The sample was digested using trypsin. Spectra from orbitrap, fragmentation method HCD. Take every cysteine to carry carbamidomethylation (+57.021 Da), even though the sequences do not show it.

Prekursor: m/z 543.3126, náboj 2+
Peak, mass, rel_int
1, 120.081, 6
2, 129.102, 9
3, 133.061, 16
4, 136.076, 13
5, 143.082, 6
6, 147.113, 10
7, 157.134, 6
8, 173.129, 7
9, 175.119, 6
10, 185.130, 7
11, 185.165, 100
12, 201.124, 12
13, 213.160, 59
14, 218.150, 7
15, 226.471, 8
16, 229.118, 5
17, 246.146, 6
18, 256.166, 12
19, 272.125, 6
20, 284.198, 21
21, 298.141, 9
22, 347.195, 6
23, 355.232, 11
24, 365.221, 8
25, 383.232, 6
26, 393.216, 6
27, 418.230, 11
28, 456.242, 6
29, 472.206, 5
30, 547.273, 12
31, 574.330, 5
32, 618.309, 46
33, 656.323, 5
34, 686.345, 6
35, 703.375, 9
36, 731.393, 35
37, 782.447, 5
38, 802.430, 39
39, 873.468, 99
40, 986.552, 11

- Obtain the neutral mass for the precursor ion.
  Mass (neutral) 1084.611 Da, computed as (m/z − 1.00728) × 2.

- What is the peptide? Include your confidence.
  VLAAIAEAEAK
Estimated confidence: 99%

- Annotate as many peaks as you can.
  - 185.165: a2
- 873.468: y9
- 213.160: b2
- 618.309: y6
- 802.430: y8
- 731.393: y7
- 284.198: b3
- 547.273: y5
- 201.124: y2-NH3
- 256.166: internal-LAA
- 418.230: y4
- 986.552: y10
- 355.232: b4
- 147.113: y1
- 129.102: y1-H2O
- 185.130: internal-LA
- 218.150: y2
- 143.082: internal-AA
- 157.134: internal-LA-CO
- 347.195: y3
- 272.125: internal-AEA

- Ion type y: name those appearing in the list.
  y1, y2, y3, y4, y5, y6, y7, y8, y9 and y10.